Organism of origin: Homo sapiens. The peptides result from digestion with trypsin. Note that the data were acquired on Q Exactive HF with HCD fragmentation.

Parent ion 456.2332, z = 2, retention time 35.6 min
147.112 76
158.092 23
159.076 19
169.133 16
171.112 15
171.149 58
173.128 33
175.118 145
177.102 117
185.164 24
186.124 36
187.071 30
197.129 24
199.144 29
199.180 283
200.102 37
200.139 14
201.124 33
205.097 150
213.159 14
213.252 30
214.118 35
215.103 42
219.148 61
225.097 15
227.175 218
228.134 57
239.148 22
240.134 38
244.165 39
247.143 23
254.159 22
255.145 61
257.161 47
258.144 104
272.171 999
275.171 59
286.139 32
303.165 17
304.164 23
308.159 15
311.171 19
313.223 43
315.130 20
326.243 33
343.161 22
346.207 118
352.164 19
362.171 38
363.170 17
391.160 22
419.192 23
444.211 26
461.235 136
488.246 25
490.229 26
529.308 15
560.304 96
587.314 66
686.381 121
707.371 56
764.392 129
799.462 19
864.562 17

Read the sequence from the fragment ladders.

Precursor m/z 456.2332 at 2+ works out to 910.452 Da neutral mass.

y series, C-terminal end first, starting from the mass of water plus a proton (19.018):
y1 147.112: +128.094 = K
y2 275.171: +128.059 = Q
y3 346.207: +71.036 = A
y4 461.235: +115.028 = D
y5 560.304: +99.069 = V
y6 707.371: +147.067 = F
y7 764.392: +57.021 = G
From the end of the y ladder to the whole peptide (MH+): 147.07 = F

b ladder (N-terminus first), start = proton (1.007):
b2 205.097: +204.090 = a gap that fits F + G (order open)
b3 352.164: +147.067 = F

The assignment is FGFVDAQK, and calculation gives its mass as 910.455 Da.

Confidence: 99%
Ions assigned:
mz,ion
147.112,y1
177.102,a2
205.097,b2
257.161,y2-18
258.144,y2-17
275.171,y2
286.139,internal VDA
304.164,internal GFV
315.130,internal DAQ
346.207,y3
352.164,b3
362.171,internal FVD
419.192,internal GFVD
444.211,y4-17
461.235,y4
560.304,y5
707.371,y6
764.392,y7
Likely interfering peptide: LLVVTDPR/2 at m/z 456.78, with y1 175.118, b2 227.175, y2 272.171, b3 326.243, y4 488.246, y5 587.314, y6 686.381, y7 799.462